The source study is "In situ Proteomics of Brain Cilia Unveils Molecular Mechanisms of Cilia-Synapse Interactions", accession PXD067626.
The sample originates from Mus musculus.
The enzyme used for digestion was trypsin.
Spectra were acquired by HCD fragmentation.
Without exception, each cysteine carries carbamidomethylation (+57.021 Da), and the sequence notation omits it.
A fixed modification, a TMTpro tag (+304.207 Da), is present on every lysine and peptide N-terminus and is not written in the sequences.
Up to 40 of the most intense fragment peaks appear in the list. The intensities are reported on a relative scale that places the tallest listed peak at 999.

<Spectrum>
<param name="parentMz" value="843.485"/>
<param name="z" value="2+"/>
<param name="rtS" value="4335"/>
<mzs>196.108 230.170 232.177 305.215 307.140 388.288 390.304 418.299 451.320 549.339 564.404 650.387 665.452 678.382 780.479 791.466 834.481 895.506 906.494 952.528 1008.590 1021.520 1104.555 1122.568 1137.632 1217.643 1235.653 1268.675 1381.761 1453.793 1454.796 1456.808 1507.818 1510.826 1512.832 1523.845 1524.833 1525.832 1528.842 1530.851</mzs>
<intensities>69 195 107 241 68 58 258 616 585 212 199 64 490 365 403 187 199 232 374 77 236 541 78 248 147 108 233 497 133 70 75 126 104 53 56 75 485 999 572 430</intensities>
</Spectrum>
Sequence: IMELDDTLK
Posterior probability: 99%
Modifications: only the fixed ones; Molecular formula: C62[13C]14H130N12[15N]4O23S; Calculated mass: 1684.9567 Da; Share of listed intensity explained: 63%; Bond coverage: 8 of 8; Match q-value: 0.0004; Precursor neutral mass: 1684.955 Da; Residues whose order the peaks leave open: none
Interpreted peaks: 451.320 is y1+, 564.404 is y2+, 665.452 is y3+, 780.479 is y4+, 895.506 is y5+, 1008.590 is y6+, 1137.632 is y7+, 1268.675 is y8+, 418.299 is b1+, 549.339 is b2+, 678.382 is b3+, 791.466 is b4+, 906.494 is b5+, 1021.520 is b6+, 1122.568 is b7+, 1235.653 is b8+, 1104.555 is b7-H2O+, 1217.643 is b8-H2O+, 390.304 is a1+, 650.387 is a3+, 834.481 is parent-H2O++, 305.215 is cleaved tag